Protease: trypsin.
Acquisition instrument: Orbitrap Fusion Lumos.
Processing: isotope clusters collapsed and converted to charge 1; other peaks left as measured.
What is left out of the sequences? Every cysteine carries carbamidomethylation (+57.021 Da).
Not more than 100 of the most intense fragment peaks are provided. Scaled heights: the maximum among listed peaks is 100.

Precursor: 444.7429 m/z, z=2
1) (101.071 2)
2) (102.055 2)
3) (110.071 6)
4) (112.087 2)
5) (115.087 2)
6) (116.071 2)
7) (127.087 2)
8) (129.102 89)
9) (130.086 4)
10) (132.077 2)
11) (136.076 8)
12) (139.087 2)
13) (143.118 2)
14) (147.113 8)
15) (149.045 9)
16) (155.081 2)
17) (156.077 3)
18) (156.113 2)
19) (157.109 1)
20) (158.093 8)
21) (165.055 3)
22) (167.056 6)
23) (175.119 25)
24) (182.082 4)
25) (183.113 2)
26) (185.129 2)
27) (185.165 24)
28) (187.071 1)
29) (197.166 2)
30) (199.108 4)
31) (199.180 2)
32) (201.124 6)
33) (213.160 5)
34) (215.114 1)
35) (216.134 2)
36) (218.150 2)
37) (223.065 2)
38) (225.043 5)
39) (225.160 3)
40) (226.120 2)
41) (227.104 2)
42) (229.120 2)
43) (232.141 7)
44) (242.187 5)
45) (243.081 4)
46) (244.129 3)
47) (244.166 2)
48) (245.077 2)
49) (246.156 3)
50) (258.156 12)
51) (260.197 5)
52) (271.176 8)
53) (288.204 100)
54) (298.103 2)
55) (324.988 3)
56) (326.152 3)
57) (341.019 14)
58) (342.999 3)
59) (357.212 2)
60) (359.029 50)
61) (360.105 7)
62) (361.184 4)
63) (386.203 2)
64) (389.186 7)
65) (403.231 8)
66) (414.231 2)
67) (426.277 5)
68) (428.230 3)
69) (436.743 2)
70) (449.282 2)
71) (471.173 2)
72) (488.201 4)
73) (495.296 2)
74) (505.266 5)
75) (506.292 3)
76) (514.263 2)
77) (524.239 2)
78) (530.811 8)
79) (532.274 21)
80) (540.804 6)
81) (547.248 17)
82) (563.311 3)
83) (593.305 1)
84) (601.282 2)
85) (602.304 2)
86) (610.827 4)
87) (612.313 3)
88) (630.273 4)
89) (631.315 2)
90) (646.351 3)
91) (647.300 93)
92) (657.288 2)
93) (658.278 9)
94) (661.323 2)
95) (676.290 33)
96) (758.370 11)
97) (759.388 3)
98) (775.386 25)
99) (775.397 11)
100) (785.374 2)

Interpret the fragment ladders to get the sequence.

The precursor is at m/z 444.7429, its charge is 2+, and its neutral mass is 887.471 Da.

y ions in order from the C-terminus, measured from water plus a proton (19.018):
y1 175.119: +156.101 = R
y2 288.204: +113.085 = L/I
y3 403.231: +115.027 = D
y4 532.274: +129.043 = E
y5 647.300: +115.026 = D
y6 775.397: +128.097 = K
What remains between the final y ion and the whole peptide (MH+)? 113.08 = L/I

Stepping through the b ions from the N-terminus, beginning from a proton (1.007):
b2 242.187: +241.180 = a gap consistent with K + L/I
b3 357.212: +115.025 = D
b5 601.282: +244.070 = a gap consistent with D + E, or M(+15.99) + P
From the last b ion up to MH+ less water: 269.19 = a gap consistent with L/I + R

The spectrum matches LKDEDLR, whose calculated mass is 887.471 Da. These steps cannot tell L from I.

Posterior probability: 99%
Assigned peaks: {"102.06": "imm E", "112.09": "imm R-NH3", "157.11": "y1-H2O", "158.09": "y1-NH3", "175.12": "y1", "225.16": "b2-NH3", "242.19": "b2", "271.18": "y2-NH3", "288.20": "y2", "357.21": "b3", "360.11": "DED internal", "386.20": "y3-NH3", "403.23": "y3", "488.20": "KDED internal", "514.26": "y4-H2O", "532.27": "y4", "601.28": "b5", "630.27": "y5-NH3", "647.30": "y5", "758.37": "y6-NH3", "775.40": "y6"}